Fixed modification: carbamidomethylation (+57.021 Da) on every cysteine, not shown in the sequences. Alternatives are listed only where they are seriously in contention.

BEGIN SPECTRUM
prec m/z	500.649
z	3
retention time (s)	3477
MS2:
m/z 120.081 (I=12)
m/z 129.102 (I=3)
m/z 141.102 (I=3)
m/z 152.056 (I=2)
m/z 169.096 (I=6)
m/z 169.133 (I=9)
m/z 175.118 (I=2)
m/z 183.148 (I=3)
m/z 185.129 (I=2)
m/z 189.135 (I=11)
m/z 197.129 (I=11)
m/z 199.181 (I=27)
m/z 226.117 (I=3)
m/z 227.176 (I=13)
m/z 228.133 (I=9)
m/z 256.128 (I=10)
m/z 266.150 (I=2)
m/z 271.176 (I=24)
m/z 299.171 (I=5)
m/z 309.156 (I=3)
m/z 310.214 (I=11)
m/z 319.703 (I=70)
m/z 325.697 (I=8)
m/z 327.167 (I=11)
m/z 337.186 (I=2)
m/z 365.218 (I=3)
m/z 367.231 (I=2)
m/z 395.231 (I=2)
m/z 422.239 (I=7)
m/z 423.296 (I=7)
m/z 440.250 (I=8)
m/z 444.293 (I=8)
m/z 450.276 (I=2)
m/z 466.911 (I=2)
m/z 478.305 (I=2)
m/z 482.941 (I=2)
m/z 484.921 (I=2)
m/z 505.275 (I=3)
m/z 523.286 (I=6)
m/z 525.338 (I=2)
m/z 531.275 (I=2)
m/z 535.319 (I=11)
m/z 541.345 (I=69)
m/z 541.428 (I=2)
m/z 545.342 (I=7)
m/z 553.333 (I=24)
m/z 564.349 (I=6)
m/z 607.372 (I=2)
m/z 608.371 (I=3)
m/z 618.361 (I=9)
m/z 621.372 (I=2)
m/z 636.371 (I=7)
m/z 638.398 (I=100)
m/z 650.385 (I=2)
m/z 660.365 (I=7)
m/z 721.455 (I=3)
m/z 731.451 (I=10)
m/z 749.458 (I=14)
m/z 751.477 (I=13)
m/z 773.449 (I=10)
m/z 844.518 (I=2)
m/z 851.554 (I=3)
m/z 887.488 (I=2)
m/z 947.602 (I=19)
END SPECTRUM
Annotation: 141.102 is int PA-28, 169.096 is int PA, 169.133 is int PV-28, 185.129 is int AL, 189.135 is y1, 197.129 is int PV, 199.181 is a2, 226.117 is int GPA, 227.176 is b2, 256.128 is int TGP, 266.150 is int PAP, 271.176 is y5^2+, 310.214 is b3-18, 319.703 is y6^2+, 327.167 is int TGPA, 337.186 is int PPAA, 365.218 is int PAPV, 367.231 is b4-18, 444.293 is y4, 478.305 is int PAPVL, 525.338 is a6, 535.319 is b6-18, 541.345 is y5, 553.333 is b6, 621.372 is y6-17, 638.398 is y6, 650.385 is b7, 721.455 is a8, 731.451 is b8-18, 749.458 is b8, 751.477 is y7, 947.602 is y9
Putative peptide: IITGPAPVLPPAALR(+14.02)
Conf.: 99%
PTMs: methylation on R15
Chemical formula: C71H122N18O17
Calculated mass: 1498.9235 Da
Intensity explained: 77%
Bonds covered: 8 of 14
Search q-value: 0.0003
From protein: KH domain-containing RNA-binding protein QKI (QKI, Q96PU8)
Protein's organism: Homo sapiens
Residues whose order the peaks leave open: T3-A6, A12-L14

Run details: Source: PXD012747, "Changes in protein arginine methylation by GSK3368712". This one is from Homo sapiens. Urea lysis, reduction, alkylation, trypsin digestion, C18 desalting; immunoaffinity enrichment (MethylScan) with mono-methyl, asymmetric and symmetric dimethyl arginine motif antibodies; STAGE tip cleanup, secondary trypsin digest; label-free LC-MS/MS on Orbitrap Fusion Lumos. For digestion, trypsin was used. These are HCD spectra.